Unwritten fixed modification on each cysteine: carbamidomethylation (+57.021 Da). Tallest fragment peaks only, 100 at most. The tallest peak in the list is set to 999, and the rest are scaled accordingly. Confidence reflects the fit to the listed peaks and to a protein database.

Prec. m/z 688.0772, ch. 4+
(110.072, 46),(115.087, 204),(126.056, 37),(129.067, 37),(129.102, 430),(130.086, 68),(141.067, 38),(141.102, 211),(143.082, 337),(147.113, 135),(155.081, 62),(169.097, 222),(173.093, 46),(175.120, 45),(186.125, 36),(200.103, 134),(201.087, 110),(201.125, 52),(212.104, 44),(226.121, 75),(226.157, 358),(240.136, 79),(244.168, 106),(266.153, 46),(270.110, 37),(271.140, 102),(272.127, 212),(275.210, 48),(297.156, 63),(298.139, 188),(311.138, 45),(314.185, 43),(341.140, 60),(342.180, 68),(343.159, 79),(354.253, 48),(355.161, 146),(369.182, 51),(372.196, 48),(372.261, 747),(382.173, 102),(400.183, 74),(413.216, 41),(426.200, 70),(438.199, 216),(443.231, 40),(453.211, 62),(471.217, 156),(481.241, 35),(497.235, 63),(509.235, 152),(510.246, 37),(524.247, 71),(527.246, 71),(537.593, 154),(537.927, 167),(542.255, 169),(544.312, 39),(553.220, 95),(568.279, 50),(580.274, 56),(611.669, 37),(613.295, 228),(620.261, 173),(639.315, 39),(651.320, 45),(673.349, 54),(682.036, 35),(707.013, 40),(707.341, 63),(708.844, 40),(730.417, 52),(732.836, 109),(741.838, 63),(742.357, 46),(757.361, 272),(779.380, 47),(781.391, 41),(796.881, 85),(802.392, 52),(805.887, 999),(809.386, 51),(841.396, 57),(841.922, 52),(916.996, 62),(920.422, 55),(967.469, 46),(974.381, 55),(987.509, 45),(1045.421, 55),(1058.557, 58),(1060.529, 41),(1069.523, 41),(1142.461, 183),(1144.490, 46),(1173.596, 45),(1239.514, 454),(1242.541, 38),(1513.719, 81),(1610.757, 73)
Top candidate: AAEAGAAAPAEGTAPPAGDDAGKEEGDPKK (prob. 0.99)
Molecular formula: C114H181N33O46
Backbone bonds with an ion: 22 of 29
Protein match: Brain abundant membrane attached signal protein 1 (BASP1, A0A5F9CFU9)
Organism: Oryctolagus cuniculus
Peak assignments: 147.113 [y1], 275.210 [y2], 372.261 [y3], 544.312 [y5], 673.349 [y6], 802.392 [y7], 987.509 [y9], 1058.557 [y10], 1173.596 [y11], 708.844 [y14²⁺], 1513.719 [y15], 757.361 [y15²⁺], 1610.757 [y16], 805.887 [y16²⁺], 537.593 [y16³⁺], 841.396 [y17²⁺], 920.422 [y19²⁺], 143.082 [b2], 272.127 [b3], 343.159 [b4], 400.183 [b5], 471.217 [b6], 542.255 [b7], 613.295 [b8], 781.391 [b10], 129.102 [y1-H2O], 130.086 [y1-NH3], 354.253 [y3-H2O], 796.881 [y16-H2O²⁺], 382.173 [b5-H2O], 453.211 [b6-H2O], 524.247 [b7-H2O], 115.087 [a2], 129.067 [int. AG], 141.102 [int. AP-CO], 155.081 [int. TA-H2O], 169.097 [int. AP], 173.093 [int. TA], 186.125 [int. GK], 200.103 [int. AGA], 201.087 [int. AE], 226.157 [int. PK], 240.136 [int. AAP], 266.153 [int. APP], 270.110 [int. GDP], 271.140 [int. AGAA], 298.139 [int. PAE], 355.161 [int. PAEG], 438.199 [int. PPAGD], 527.246 [int. PAEGTA], 537.927 [y16³⁺ iso1]

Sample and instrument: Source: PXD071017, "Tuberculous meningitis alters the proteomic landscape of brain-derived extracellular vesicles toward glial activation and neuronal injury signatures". This sample is of Oryctolagus cuniculus origin. Brain-derived extracellular vesicles were isolated from young rabbits with tuberculous meningitis (Mycobacterium tuberculosis infection) and from age-matched uninfected controls. Label-free proteomics compared the EV protein content between infected and uninfected animals, with 5 animals per group. Recorded for this sample: material: brain-derived extracellular vesicles. The peptides come from proteins digested with trypsin. The experiment used Orbitrap Exploris 240 as its mass spectrometer.